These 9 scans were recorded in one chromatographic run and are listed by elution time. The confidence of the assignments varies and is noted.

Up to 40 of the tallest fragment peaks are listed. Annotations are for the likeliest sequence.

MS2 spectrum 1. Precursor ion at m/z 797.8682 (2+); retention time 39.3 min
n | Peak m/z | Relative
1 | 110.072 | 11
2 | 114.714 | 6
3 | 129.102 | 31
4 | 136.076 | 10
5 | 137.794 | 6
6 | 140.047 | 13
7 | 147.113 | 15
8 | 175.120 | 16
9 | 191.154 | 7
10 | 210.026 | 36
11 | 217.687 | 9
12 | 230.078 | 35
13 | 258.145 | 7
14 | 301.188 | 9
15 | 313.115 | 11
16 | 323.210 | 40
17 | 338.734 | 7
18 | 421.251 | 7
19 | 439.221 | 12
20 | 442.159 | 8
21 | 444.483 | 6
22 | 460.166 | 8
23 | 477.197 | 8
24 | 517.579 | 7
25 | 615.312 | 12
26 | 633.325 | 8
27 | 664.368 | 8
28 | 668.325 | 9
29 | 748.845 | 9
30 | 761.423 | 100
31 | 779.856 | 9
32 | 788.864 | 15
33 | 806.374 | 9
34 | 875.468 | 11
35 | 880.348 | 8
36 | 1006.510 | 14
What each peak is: 761.423 y6; 323.210 int. PPK; 230.078 b2; 129.102 y1-H2O; 147.113 y1; 788.864 p-NH3(2+); 1006.510 y8; 615.312 int. PPKYE; 439.221 y3; 313.115 b3-H2O; 875.468 y7; 136.076 Y immonium; 442.159 b4-H2O; 664.368 y5; 460.166 b4; 258.145 y2-H2O
ID: NDTEQMNPPKYEK picked at isotope +1 95%
Calculated mass: 1592.7141 Da

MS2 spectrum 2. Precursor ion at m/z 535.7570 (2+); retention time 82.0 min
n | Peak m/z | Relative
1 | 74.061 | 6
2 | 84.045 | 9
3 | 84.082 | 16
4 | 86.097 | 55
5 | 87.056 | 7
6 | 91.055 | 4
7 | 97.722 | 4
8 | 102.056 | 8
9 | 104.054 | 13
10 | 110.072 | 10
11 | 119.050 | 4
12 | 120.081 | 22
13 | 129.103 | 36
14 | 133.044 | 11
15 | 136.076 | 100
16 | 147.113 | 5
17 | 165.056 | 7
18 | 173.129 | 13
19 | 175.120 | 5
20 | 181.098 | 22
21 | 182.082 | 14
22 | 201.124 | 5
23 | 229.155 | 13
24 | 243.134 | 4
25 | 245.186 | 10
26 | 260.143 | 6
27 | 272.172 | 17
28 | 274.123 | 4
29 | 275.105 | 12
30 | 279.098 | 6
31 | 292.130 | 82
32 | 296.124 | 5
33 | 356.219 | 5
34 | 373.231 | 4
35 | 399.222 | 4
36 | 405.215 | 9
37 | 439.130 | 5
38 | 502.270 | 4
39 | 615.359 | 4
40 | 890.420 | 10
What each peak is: 136.076 Y immonium; 86.097 L/I immonium; 84.082 K-NH3 immonium; 182.082 y1; 104.054 M immonium; 133.044 C(cam) immonium; 84.045 E-H2O immonium; 102.056 E immonium; 87.056 N immonium; 260.143 b2; 279.098 y2-NH3; 296.124 y2; 356.219 int. LEL; 439.130 y3-NH3; 502.270 b4; 615.359 b5; 373.231 b3
ID: MKLELC[Carbamidomethyl]NY 90%
Calculated mass: 1069.4936 Da

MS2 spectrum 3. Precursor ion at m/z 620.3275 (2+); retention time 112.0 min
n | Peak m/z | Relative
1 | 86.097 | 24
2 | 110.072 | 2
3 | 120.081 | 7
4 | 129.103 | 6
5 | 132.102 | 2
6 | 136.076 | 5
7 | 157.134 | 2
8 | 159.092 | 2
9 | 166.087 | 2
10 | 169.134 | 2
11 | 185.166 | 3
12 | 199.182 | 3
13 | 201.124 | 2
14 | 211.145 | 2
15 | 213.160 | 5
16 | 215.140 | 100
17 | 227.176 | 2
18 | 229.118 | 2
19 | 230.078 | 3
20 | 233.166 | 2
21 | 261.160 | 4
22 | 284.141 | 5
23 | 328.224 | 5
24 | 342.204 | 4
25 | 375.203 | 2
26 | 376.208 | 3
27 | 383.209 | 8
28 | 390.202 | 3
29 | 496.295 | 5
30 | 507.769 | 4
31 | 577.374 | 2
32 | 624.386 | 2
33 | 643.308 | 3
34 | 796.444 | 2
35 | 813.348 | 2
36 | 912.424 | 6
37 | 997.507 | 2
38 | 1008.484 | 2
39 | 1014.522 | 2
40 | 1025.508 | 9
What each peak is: 215.140 y2; 86.097 L/I immonium; 1025.508 b9; 383.209 int. PWV; 912.424 b8; 496.295 int. PWVL; 328.224 y3; 284.141 int. PW; 213.160 int. VL; 230.078 b2; 185.166 int. VL-CO; 211.145 int. LP; 1008.484 b9-NH3; 997.507 a9; 813.348 b7; 159.092 W immonium
ID: DNDGKPWVLPV 55% / none of these 45%

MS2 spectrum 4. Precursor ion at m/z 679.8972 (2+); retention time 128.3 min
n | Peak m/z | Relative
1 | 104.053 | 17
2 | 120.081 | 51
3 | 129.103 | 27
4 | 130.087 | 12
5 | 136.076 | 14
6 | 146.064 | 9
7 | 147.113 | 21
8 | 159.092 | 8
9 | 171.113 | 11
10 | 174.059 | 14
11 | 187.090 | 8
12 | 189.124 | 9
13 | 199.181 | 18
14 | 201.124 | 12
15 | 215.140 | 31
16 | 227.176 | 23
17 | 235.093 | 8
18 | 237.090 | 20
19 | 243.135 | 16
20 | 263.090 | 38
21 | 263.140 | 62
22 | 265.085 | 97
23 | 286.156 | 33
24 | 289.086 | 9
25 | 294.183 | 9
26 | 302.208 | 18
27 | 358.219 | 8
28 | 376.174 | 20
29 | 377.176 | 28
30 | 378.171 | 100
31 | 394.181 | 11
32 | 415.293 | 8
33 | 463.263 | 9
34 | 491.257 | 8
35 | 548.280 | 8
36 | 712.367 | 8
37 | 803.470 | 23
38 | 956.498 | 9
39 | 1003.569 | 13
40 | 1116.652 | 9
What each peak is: 215.140 a2; 129.103 y1-H2O; 147.113 y1; 243.135 b2; 1003.569 y9; 130.087 y1-NH3; 1116.652 y10
ID: EILSLLDDSLIK 65% / none of these 35%

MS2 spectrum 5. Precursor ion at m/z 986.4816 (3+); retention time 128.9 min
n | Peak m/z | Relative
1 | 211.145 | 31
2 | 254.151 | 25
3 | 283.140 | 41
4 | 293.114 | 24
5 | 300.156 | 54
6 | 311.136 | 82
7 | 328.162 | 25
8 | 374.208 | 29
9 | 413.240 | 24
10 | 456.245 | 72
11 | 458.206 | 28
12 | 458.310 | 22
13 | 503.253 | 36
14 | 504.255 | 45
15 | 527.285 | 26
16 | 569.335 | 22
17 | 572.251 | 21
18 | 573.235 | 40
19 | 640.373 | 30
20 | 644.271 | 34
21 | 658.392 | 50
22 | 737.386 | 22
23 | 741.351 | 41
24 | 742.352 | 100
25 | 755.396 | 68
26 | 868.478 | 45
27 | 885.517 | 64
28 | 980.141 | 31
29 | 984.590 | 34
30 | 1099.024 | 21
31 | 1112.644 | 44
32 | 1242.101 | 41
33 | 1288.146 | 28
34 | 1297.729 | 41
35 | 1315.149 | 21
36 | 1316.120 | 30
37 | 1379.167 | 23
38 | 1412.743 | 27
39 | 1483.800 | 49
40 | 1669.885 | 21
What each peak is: 742.352 b8-H2O; 311.136 b4-NH3; 885.517 y8; 300.156 int. AVE; 658.392 y6; 1483.800 y16; 868.478 y8-NH3; 1112.644 y11; 1297.729 y14; 573.235 b6-NH3; 984.590 y9; 644.271 b12(2+); 980.141 p-H2O(3+); 640.373 y6-H2O; 458.206 b5-NH3; 1412.743 y15; 328.162 b4; 413.240 int. EAVL; 1379.167 y27(2+); 569.335 y5-H2O; 458.310 y4; 1099.024 y21(2+); 1315.149 y25(2+); 1669.885 y17; 572.251 b6-H2O
ID: QAGAFDAVEC[Carbamidomethyl]THWADGGAGAVNLAEAVLR picked at isotope +1 90%
Calculated mass: 2955.3934 Da

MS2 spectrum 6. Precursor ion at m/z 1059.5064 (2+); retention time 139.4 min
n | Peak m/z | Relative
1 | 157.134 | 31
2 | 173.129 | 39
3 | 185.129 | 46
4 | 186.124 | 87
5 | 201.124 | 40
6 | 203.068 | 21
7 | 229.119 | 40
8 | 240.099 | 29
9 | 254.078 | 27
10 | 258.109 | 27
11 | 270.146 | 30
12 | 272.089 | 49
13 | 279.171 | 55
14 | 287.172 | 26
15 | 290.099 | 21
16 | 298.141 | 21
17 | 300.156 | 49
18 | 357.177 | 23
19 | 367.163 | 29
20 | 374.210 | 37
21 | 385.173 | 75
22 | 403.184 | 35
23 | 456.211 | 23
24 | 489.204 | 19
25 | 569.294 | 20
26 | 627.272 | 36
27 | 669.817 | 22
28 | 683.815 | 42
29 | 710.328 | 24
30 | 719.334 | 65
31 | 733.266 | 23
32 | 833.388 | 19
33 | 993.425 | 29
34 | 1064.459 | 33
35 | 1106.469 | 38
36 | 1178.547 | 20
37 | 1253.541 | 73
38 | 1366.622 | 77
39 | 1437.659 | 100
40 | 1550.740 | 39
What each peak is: 1437.659 b13; 186.124 int. GK; 1366.622 b12; 1253.541 b11; 719.334 b13(2+); 279.171 y2; 300.156 int. AID; 272.089 int. DSS-H2O; 185.129 int. LA; 683.815 b12(2+); 229.119 int. ID; 201.124 int. SI; 173.129 int. SI-CO; 1550.740 b14; 1106.469 b10; 627.272 b11(2+); 403.184 int. IDSS; 157.134 int. LA-CO; 287.172 int. TGK; 710.328 b13-H2O(2+); 357.177 b4-NH3; 733.266 int. PFEDDE; 290.099 int. DSS; 203.068 int. DS; 833.388 b15(2+)
ID: STGKPFEDDEFLAIDSSIF 90%
Calculated mass: 2116.9841 Da

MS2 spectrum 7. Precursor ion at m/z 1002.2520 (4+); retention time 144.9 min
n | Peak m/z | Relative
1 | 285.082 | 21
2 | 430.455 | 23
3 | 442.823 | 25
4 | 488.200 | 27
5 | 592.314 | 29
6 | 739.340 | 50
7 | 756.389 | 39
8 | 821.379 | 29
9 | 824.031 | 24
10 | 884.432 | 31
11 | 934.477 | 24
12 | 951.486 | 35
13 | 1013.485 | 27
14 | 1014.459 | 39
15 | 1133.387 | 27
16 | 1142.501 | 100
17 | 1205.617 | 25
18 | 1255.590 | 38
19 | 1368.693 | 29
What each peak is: 1142.501 y9; 739.340 b7; 1255.590 y10; 951.486 b9; 884.432 y7; 592.314 y5; 821.379 b8-NH3; 1368.693 y11; 934.477 b9-NH3
ID: QNANDPVVISGQEQDVEEAKEQLLLLEEEYMQSVK picked at isotope +3 55% / none of these 45%

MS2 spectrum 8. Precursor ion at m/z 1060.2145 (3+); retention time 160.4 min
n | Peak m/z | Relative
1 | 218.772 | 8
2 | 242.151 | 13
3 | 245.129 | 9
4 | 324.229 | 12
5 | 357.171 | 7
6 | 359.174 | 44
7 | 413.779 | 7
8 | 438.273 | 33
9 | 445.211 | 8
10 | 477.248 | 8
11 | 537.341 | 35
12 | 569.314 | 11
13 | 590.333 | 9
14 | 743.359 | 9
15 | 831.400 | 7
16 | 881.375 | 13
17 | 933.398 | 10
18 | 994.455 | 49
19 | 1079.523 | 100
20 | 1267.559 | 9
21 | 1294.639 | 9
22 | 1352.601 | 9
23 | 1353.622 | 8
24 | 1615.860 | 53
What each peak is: 1079.523 y10; 1615.860 y15; 994.455 b9; 359.174 int. PFN; 537.341 int. PIINV; 438.273 int. PIIN; 881.375 b8; 324.229 int. IPI; 1352.601 b12; 590.333 y5; 245.129 int. PF; 445.211 int. EMAL; 477.248 y4
ID: YGITDEMALPFNPIPIINVPGYGDLC[Carbamidomethyl]AVK picked at isotope +1 90%
Calculated mass: 3176.5926 Da

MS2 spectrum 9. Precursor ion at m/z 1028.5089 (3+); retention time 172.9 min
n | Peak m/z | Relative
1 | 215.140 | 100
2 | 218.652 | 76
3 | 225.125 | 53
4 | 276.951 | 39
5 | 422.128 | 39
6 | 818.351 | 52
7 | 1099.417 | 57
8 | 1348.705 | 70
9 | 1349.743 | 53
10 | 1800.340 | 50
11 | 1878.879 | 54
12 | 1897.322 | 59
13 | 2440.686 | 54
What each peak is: none made
ID: not identified

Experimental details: Sample source (organism): Nematostella vectensis. The study asks how abiotic stress affects venom (toxin) production in the sea anemone Nematostella vectensis from populations along a latitudinal cline. For proteomics, female polyps from a Massachusetts and a North Carolina population were exposed to a combined stress (heat, salinity, UV) or kept at control conditions, and their proteomes were compared by label-free quantification, with control and stress samples run in pairs and technical triplicates. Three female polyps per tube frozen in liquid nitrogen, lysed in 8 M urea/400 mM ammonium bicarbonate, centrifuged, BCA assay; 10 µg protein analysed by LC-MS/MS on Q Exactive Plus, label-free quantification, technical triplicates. Sample conditions: material: whole polyps (3 females pooled); strain: North Carolina population; treatment: control (20 °C, normal conditions). Digestion: trypsin. Fragmented by HCD.